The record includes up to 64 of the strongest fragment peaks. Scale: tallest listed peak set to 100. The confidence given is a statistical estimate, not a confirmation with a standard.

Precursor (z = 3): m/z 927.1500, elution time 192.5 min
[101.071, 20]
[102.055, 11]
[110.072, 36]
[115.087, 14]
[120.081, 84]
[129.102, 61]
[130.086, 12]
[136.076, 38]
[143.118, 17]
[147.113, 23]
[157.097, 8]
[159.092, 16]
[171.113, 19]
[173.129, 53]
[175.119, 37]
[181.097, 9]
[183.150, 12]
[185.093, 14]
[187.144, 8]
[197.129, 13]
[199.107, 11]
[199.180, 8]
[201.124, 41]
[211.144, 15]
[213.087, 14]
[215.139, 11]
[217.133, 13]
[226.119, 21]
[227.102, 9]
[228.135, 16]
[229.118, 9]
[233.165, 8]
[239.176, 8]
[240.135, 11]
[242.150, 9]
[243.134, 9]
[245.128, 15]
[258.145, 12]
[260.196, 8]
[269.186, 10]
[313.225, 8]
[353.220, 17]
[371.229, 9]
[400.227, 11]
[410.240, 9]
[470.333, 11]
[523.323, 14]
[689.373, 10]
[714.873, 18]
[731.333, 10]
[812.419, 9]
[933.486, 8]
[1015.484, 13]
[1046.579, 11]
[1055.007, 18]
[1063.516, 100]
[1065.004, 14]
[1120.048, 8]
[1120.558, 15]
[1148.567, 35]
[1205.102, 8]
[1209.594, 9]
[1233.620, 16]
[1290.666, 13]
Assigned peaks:
175.12: y1
714.87: y11++
1063.52: y18++
1120.05: y19++
1148.57: y20++
1205.10: y21++
1233.62: y22++
201.12: b2
371.23: b4
1055.01: y18-NH3++
353.22: b4-H2O
523.32: b6-H2O
173.13: a2
143.12: int(LG-CO)
157.10: int(PS-CO)
171.11: int(LG)
183.15: int(LP-CO)
185.09: int(PS)
211.14: int(LP)
228.14: int(LN)
110.07: immonium H
120.08: immonium F
136.08: immonium Y
1120.56: y19++ iso1
Leading candidate: SLLGLGLPSGGFHDRYFILNSSC(cam)LR
Certainty: 90%
Modifications: carbamidomethylation on C23
Theoretical neutral mass: 2778.4276 Da
Backbone bonds with an ion: 8 of 24
Measured neutral mass: 2778.428 Da

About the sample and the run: The sample was prepared from Homo sapiens. Cleavage enzyme: trypsin. How were the ions fragmented? By HCD.